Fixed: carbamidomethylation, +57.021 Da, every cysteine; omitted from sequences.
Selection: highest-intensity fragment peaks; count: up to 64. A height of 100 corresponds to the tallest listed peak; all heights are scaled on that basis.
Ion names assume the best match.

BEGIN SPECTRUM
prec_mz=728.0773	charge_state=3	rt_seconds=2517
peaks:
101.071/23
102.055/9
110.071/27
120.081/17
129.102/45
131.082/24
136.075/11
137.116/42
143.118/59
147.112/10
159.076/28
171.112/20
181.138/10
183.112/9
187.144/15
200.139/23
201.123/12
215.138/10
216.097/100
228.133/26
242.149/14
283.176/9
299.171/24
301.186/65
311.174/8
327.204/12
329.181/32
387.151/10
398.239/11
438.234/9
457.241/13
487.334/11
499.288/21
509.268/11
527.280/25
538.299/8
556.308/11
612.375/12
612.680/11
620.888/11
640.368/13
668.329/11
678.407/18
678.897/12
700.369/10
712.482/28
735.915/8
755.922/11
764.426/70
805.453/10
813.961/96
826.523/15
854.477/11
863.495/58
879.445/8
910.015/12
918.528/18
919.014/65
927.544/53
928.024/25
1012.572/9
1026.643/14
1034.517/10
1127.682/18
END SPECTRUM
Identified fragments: 147.112 [y1 +K]; 487.334 [y4 +RIA]; 712.482 [y6 +PK]; 826.523 [y7 +N]; 1026.643 [y9 +VT]; 1127.682 [y10 +T]; 620.888 [y11 2+ +L]; 678.407 [y12 2+ +D]; 735.915 [y13 2+ +D]; 764.426 [y14 2+ +G]; 813.961 [y15 2+ +V]; 863.495 [y16 2+ +V]; 1012.572 [y19 2+ +GIQ]; 159.076 [b2 +SA]; 216.097 [b3 +G]; 329.181 [b4 +I]; 457.241 [b5 +Q]; 556.308 [b6 +V]; 129.102 [y1-H2O]; 200.139 [y2-H2O]; 201.123 [y2-NH3]; 612.375 [y11-NH3 2+]; 805.453 [y15-NH3 2+]; 919.014 [y17-NH3 2+]; 311.174 [b4-H2O]; 538.299 [b6-H2O]; 131.082 [a2]; 301.186 [a4]; 143.118 [int GI-CO]; 171.112 [int GI]; 187.144 [int LT-CO]; 215.138 [int LT]; 228.133 [int QV]; 242.149 [int IQ]; 299.171 [int GIQ]; 327.204 [int QVV]; 387.151 [int VGDD]; 398.239 [int GIQV]; 101.071 [imm(Q)]
Best hit: SAGIQVVGDDLTVTNPKRIAK 0.99
Mods: none | Precursor mass error: -0.8 ppm | Intensity explained: 72% | From protein: Alpha-enolase (ENO1, P06733) | Residues: 310-330 | Taxon: Homo sapiens | Precursor neutral mass: 2181.210 Da

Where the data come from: Sample organism: Homo sapiens. Recorded for this sample: material: cell lysate; method: SILAC, Q Exactive; silac pair: MCF-10A vs MCF-7. Note that fragmentation was by HCD.